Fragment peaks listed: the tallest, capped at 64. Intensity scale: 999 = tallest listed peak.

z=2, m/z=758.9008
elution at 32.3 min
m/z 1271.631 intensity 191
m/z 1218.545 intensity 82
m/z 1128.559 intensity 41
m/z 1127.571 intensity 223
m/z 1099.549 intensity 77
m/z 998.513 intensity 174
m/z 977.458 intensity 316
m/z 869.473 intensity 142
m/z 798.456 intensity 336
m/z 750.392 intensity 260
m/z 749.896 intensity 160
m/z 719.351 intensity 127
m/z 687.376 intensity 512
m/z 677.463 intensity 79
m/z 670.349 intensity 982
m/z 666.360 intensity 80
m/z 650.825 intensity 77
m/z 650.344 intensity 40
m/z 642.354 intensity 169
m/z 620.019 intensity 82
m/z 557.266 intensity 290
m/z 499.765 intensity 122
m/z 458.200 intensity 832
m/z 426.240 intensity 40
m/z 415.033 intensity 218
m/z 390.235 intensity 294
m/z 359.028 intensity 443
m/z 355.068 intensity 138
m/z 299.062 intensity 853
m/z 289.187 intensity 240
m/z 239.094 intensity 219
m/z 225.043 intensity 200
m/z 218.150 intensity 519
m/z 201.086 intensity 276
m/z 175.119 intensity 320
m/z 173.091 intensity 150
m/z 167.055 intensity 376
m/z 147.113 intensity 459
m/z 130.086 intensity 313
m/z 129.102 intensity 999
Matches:
#1 RGEDVLKAEETAAK	firm
Formula: C63H109N19O24; Order taken from the database: R1-D4
Peak identities:
m/z 1271.631 intensity 191 annotation unassigned
m/z 1218.545 intensity 82 annotation unassigned
m/z 1128.559 intensity 41 annotation unassigned
m/z 1127.571 intensity 223 annotation b10
m/z 1099.549 intensity 77 annotation unassigned
m/z 998.513 intensity 174 annotation b9
m/z 977.458 intensity 316 annotation unassigned
m/z 869.473 intensity 142 annotation b8
m/z 798.456 intensity 336 annotation b7
m/z 750.392 intensity 260 annotation precursor-NH3^2
m/z 749.896 intensity 160 annotation precursor-H2O^2
m/z 719.351 intensity 127 annotation y7
m/z 687.376 intensity 512 annotation unassigned
m/z 677.463 intensity 79 annotation unassigned
m/z 670.349 intensity 982 annotation b6
m/z 666.360 intensity 80 annotation unassigned
m/z 650.825 intensity 77 annotation unassigned
m/z 650.344 intensity 40 annotation unassigned
m/z 642.354 intensity 169 annotation a6
m/z 620.019 intensity 82 annotation unassigned
m/z 557.266 intensity 290 annotation b5
m/z 499.765 intensity 122 annotation b9^2
m/z 458.200 intensity 832 annotation b4
m/z 426.240 intensity 40 annotation b8-H2O^2
m/z 415.033 intensity 218 annotation unassigned
m/z 390.235 intensity 294 annotation y4
m/z 359.028 intensity 443 annotation unassigned
m/z 355.068 intensity 138 annotation unassigned
m/z 299.062 intensity 853 annotation unassigned
m/z 289.187 intensity 240 annotation y3
m/z 239.094 intensity 219 annotation unassigned
m/z 225.043 intensity 200 annotation unassigned
m/z 218.150 intensity 519 annotation y2
m/z 201.086 intensity 276 annotation int(AE)
m/z 175.119 intensity 320 annotation unassigned
m/z 173.091 intensity 150 annotation int(TA)
m/z 167.055 intensity 376 annotation unassigned
m/z 147.113 intensity 459 annotation y1
m/z 130.086 intensity 313 annotation y1-NH3
m/z 129.102 intensity 999 annotation y1-H2O

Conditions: The sample under study is from Arabidopsis thaliana. Sample conditions: strain: Col-0; material: roots; treatment: naphthyl acetic acid; dose: 5 µM; time: 3 days after treatment (17 days growth); medium: 0.3x Murashige and Skoog, 1% sucrose, liquid; extract: anti-GFP co-immunoprecipitation of crosslinked microsomes. Cleavage enzyme: trypsin. The instrument was Q Exactive.